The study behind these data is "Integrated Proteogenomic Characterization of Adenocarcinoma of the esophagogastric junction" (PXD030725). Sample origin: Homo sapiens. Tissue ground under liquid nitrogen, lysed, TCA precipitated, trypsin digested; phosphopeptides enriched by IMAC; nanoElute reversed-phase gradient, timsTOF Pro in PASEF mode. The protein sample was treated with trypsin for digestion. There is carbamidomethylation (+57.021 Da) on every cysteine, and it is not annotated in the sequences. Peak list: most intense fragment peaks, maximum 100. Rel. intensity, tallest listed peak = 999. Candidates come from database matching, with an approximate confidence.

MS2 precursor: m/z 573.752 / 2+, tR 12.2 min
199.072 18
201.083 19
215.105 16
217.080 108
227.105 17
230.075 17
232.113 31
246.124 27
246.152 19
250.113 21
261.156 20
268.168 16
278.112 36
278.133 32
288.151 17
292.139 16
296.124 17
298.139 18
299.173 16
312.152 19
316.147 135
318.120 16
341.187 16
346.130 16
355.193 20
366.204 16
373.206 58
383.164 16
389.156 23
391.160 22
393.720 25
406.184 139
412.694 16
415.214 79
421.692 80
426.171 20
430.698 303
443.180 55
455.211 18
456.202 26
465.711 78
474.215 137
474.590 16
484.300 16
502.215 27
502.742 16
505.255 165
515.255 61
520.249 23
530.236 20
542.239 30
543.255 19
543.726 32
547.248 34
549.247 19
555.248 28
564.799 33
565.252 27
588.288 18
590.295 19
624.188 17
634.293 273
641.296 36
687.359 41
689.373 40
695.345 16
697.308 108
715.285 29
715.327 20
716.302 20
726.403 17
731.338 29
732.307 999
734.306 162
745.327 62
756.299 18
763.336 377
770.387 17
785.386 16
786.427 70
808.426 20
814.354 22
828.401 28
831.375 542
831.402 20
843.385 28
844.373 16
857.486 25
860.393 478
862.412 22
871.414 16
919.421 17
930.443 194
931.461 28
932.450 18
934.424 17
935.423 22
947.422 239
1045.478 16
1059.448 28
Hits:
#1 TDVVCGPQDR [strong]
Formula: C45H75N15O18S; Explained intensity: 35%; Bonds covered: 5 of 9; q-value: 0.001; Taxon: Homo sapiens
Peaks accounted for: 199.072 is b2-H2O; 217.080 is b2; 278.133 is y5-NH3(2+); 288.151 is a3; 298.139 is b3-H2O; 316.147 is b3; 415.214 is b4; 515.255 is y4; 555.248 is y5-NH3; 565.252 is precursor-NH3(2+); 715.285 is y6-NH3; 732.307 is y6; 814.354 is y7-NH3; 831.375 is y7; 930.443 is y8; 1045.478 is y9
Probably mixed in: AESPEEVACR/2 at m/z 574.25, with 406.184 is y3; 505.255 is y4; 634.293 is y5; 763.336 is y6; 860.393 is y7; 947.422 is y8